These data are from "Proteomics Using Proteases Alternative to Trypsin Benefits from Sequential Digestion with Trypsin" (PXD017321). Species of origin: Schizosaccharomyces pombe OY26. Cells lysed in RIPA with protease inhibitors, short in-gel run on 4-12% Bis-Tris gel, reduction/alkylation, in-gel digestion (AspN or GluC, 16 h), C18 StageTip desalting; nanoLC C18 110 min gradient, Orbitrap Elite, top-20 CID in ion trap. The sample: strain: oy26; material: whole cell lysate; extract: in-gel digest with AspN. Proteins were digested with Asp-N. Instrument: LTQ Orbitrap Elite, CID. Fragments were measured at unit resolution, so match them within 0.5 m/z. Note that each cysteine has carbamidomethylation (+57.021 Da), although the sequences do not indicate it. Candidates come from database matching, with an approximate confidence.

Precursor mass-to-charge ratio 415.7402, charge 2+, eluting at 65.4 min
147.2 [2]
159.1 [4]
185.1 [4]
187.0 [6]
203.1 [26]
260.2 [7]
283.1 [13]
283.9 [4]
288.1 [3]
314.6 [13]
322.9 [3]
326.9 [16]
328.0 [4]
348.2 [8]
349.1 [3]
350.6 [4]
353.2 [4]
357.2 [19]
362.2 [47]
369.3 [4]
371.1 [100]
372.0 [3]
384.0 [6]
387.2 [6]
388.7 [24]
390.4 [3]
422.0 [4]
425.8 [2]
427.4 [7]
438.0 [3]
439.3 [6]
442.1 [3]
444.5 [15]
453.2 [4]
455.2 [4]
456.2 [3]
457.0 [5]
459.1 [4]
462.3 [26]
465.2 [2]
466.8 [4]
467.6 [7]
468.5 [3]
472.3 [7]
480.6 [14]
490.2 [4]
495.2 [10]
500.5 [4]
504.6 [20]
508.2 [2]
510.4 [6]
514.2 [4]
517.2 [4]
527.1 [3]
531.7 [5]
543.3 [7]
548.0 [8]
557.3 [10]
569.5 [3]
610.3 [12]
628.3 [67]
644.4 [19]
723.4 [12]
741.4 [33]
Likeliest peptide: DATRLALA - secure
PTMs: none
Elemental formula: C35H63N11O12
Share of listed intensity explained: 54%
Bond coverage: 6 of 7
Protein match: Putative leucine--tRNA ligase, cytoplasmic (lrs1, Q10490)
Residues: 758-765
Protein's organism: Schizosaccharomyces pombe
Precursor neutral mass: 829.466 Da
Residues whose order the peaks leave open: D1-A2
Annotation: 159.1 a2+; 185.1 y2-H2O+; 187.0 b2+; 203.1 y2+; 260.2 a3+; 288.1 b3+; 314.6 b6++; 362.2 b7-H2O++; 371.1 b7++; 387.2 y4+; 543.3 y5+; 557.3 b5+; 610.3 b6-H2O+; 628.3 b6+; 644.4 y6+; 723.4 b7-H2O+; 741.4 b7+